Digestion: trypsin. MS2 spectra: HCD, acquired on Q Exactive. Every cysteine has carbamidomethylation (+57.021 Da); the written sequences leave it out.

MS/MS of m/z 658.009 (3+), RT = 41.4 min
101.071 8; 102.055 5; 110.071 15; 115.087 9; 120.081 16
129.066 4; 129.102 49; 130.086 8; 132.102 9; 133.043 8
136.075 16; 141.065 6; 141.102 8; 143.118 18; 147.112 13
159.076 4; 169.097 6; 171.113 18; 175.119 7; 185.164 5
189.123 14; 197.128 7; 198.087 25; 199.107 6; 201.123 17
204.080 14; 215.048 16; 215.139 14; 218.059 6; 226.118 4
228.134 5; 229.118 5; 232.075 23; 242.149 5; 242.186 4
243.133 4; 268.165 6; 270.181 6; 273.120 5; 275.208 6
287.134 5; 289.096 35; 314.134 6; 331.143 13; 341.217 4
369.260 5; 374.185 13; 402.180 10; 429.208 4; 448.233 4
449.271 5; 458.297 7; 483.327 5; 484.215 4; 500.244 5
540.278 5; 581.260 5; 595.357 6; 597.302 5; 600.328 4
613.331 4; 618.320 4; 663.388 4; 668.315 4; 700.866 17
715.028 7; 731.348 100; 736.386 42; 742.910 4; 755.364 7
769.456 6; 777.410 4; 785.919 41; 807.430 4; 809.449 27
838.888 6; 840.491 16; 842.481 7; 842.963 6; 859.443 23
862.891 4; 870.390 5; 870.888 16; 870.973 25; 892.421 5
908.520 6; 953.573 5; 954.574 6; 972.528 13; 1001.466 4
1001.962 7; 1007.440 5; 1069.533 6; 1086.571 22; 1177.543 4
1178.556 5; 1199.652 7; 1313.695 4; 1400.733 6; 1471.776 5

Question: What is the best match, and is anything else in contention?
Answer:
- ACGLVASNLNLKPGECLR (prob. 0.99)

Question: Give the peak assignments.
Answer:
* 102.06 = E immonium
* 133.04 = C(cam) immonium
* 175.12 = y1
* 204.08 = a2
* 232.08 = b2
* 270.18 = int GLV
* 273.12 = int ASN
* 289.10 = b3
* 331.14 = int CGL
* 341.22 = int LNL
* 374.19 = a4
* 402.18 = b4
* 429.21 = int SNLN
* 448.23 = y3
* 600.33 = y10++
* 700.87 = y12++
* 731.35 = y6
* 736.39 = y13++
* 777.41 = y14-NH3++
* 785.92 = y14++
* 859.44 = y7
* 870.97 = y16++
* 972.53 = y8
* 1086.57 = y9
* 1199.65 = y10
* 1313.70 = y11
* 1400.73 = y12
* 1471.78 = y13

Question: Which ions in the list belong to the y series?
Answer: y1, y3, y6, y7, y8, y9, y10, y11, y12, y13, y14 and y16.

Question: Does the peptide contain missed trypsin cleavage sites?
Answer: Missed sites: 0.

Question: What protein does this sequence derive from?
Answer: Galectin-1 (LGALS1, P09382), residues 2 to 19.